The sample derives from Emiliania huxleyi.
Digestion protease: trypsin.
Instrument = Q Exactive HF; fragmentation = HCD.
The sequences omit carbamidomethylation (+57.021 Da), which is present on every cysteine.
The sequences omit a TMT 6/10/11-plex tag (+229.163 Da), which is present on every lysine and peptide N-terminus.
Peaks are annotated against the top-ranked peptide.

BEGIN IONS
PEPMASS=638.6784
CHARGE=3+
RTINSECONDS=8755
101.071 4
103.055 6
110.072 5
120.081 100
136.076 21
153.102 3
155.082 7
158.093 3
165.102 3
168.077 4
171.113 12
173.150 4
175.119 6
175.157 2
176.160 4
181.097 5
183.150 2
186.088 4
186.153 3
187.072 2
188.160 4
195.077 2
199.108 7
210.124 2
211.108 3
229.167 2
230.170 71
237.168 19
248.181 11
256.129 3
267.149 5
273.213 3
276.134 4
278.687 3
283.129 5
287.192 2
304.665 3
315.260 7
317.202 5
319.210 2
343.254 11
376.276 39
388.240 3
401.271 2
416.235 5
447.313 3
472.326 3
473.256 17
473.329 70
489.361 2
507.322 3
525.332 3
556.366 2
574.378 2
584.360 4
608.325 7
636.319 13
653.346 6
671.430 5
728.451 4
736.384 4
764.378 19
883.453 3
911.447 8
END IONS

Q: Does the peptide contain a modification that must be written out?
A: Nope.

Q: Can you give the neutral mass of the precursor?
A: Taking the proton mass 1.00728 off the m/z and then multiplying by 3 gives 1913.013 Da.

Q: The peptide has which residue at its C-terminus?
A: Lysine, i.e. K.

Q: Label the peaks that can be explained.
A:
* 376.276 = y1+
* 473.329 = y2+
* 237.168 = y2++
* 574.378 = y3+
* 671.430 = y4+
* 728.451 = y5+
* 287.192 = b1+
* 416.235 = b2+
* 473.256 = b3+
* 636.319 = b4+
* 764.378 = b5+
* 911.447 = b6+
* 556.366 = y3-H2O+
* 278.687 = y3-H2O++
* 388.240 = a2+
* 608.325 = a4+
* 736.384 = a5+
* 883.453 = a6+
* 155.082 = internal GP
* 158.093 = internal QG-CO
* 171.113 = internal PT-CO
* 181.097 = internal PT-H2O
* 186.088 = internal QG
* 187.072 = internal EG
* 199.108 = internal PT
* 256.129 = internal GPT
* 276.134 = internal QF
* 101.071 = imm. Q
* 120.081 = imm. F
* 136.076 = imm. Y
* 230.170 = cleaved tag

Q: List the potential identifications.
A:
1. GEGYQFFQGPTPK: 99%

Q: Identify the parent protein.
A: Uncharacterized protein (EMIHUDRAFT_250646, R1B544), residues 226 to 238 (other genes whose proteins hold it: 2).